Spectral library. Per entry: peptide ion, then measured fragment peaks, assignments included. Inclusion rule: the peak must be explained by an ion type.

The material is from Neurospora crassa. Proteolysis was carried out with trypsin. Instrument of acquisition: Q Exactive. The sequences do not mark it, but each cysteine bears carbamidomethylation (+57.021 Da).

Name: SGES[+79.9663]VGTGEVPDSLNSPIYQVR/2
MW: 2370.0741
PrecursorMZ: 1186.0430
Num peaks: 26
102.056 9 E immonium
136.076 10 Y immonium
145.061 8 b2
175.119 42 y1
256.094 9 b3-H2O
274.104 13 b3
274.187 13 y2
343.124 22 b4-H3PO4
442.193 34 b5-H3PO4
499.213 12 b6-H3PO4
565.314 20 y4
600.266 12 b7-H3PO4
657.291 8 b8-H3PO4
775.452 29 y6
786.321 21 b9-H3PO4
862.479 18 y7
885.396 15 b10-H3PO4
976.526 19 y8
1049.498 16 y19²⁺
1089.606 7 y9
1176.639 29 y10
1371.689 8 y12-NH3
1388.721 100 y12
1487.792 11 y13
1673.856 8 y15
1831.920 7 y17
Estimated probability: 0.90

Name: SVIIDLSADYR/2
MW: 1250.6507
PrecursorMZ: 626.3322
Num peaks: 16
112.087 15 R-NH3 immonium
136.076 33 Y immonium
157.109 9 y1-H2O
158.093 20 y1-NH3
159.113 73 a2
169.097 15 b2-H2O
175.119 90 y1
187.108 80 b2
300.193 23 b3
321.156 12 y2-NH3
338.183 100 y2
611.277 15 y5
724.365 30 y6
839.390 35 y7
952.471 24 y8
1065.564 13 y9
Estimated probability: 0.99

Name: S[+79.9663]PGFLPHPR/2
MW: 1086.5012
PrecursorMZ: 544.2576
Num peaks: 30
110.072 10 H immonium
112.087 6 R-NH3 immonium
120.081 34 F immonium
127.087 3 int(PG-CO)
155.082 13 int(PG)
158.093 4 y1-NH3
167.082 10 b2-H3PO4
175.119 24 y1
177.101 2 int(GF-CO)
183.150 3 int(LP-CO)
205.098 2 int(GF)
207.125 4 int(PH-CO)
211.144 2 int(LP)
224.103 100 b3-H3PO4
235.119 10 int(PH)
253.645 9 y4²⁺
255.145 11 y2-NH3
265.059 7 b2
272.172 26 y2
302.150 9 int(PGF)
322.080 5 b3
371.172 10 b4-H3PO4
409.235 5 y3
484.254 5 b5-H3PO4
489.258 4 y4-NH3
495.268 9 precursor-H3PO4²⁺
506.284 64 y4
619.369 19 y5
766.438 47 y6
823.457 11 y7
Estimated probability: 0.99

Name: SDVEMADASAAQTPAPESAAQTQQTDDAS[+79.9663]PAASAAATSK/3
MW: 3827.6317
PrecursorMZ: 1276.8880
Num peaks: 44
101.072 28 Q immonium
129.102 49 y1-H2O
130.087 40 y1-NH3
147.113 76 y1
212.103 23 int(ASA-H2O)
216.134 15 y2-H2O
230.114 39 int(ASA)
234.145 56 y2
240.135 8 int(PAA)
258.109 61 int(ADA)
296.126 15 int(PES-H2O)
301.152 19 int(AQT)
302.133 25 b3
314.136 23 int(PES)
335.193 91 y3
358.175 15 int(QTQ)
359.157 49 int(ESAA)
385.172 16 int(APES)
388.222 9 y4-H2O
395.193 18 int(PAPE)
406.230 55 y4
431.178 37 b4
456.212 20 int(PESAA)
472.246 12 y11-H3PO4²⁺
477.268 65 y5
548.305 40 y6
562.222 18 b5
584.270 22 int(PESAAQ)
615.245 17 b6-H2O
633.259 24 b6
635.338 90 y7
706.378 39 y8
748.288 17 b7
801.311 15 b8-H2O
819.315 20 b8
874.465 100 y10
888.342 16 b9-H2O
906.357 16 b9
943.485 16 y11-H3PO4
959.380 14 b10-H2O
1014.527 31 y12-H3PO4
1112.512 8 y12
1227.569 8 y26-H3PO4²⁺
1345.619 14 y15-H3PO4
Estimated probability: 0.99

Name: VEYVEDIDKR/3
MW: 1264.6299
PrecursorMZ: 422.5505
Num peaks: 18
102.055 26 E immonium
112.087 18 R-NH3 immonium
136.076 87 Y immonium
157.109 7 y1-H2O
158.093 18 y1-NH3
175.119 100 y1
201.123 45 a2
211.108 4 b2-H2O
229.117 15 b2
303.214 56 y2
357.216 4 int(IDK)
379.200 4 y6-H2O²⁺
418.240 4 y3
519.272 5 y8²⁺
531.328 10 y4
646.358 5 y5
775.391 20 y6
874.463 4 y7
Estimated probability: 0.99